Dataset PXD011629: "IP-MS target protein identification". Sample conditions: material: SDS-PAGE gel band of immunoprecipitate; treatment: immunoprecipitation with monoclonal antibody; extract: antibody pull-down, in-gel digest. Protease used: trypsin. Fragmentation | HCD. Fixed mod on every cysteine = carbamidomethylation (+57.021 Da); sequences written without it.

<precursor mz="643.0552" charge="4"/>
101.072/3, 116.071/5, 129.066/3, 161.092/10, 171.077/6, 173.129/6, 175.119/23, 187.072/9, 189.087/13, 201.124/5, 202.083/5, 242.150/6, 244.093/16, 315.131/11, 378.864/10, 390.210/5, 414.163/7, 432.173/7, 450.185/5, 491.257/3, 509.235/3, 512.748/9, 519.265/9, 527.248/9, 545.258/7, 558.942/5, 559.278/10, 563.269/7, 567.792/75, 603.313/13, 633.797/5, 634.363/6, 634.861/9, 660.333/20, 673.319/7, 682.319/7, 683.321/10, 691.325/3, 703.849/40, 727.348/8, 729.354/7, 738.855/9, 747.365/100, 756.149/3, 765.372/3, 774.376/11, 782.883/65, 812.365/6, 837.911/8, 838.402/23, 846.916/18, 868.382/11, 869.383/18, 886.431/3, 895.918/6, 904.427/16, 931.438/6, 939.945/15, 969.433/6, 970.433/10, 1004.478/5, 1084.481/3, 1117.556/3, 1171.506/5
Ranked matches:
* TSSSSLQADQASSNAPGPRPSSGSHR [99%]
Precursor mass error: +0.2 ppm
Intensity explained: 79%
Protein match: Palmitoyltransferase ZDHHC8 (ZDHHC8, Q9ULC8)
Protein positions: 641-666
Precursor neutral mass: 2568.192 Da
Matched peaks: 175.119 -> y1+; 727.348 -> y7+; 519.265 -> y10++; 567.792 -> y11++; 378.864 -> y11+++; 603.313 -> y12++; 660.333 -> y13++; 703.849 -> y14++; 747.365 -> y15++; 782.883 -> y16++; 846.916 -> y17++; 904.427 -> y18++; 939.945 -> y19++; 765.372 -> y23+++; 189.087 -> b2+; 450.185 -> b5+; 563.269 -> b6+; 691.325 -> b7+; 1117.556 -> y11-NH3+; 559.278 -> y11-NH3++; 738.855 -> y15-NH3++; 774.376 -> y16-NH3++; 837.911 -> y17-H2O++; 838.402 -> y17-NH3++; 895.918 -> y18-NH3++; 931.438 -> y19-NH3++; 171.077 -> b2-H2O+; 432.173 -> b5-H2O+; 545.258 -> b6-H2O+; 673.319 -> b7-H2O+; 161.092 -> a2+; 173.129 -> int. SL-CO; 187.072 -> int. AD; 201.124 -> int. SL; 202.083 -> int. SN; 242.150 -> int. LQ; 244.093 -> int. DQ; 315.131 -> int. QAD; 101.072 -> immonium Q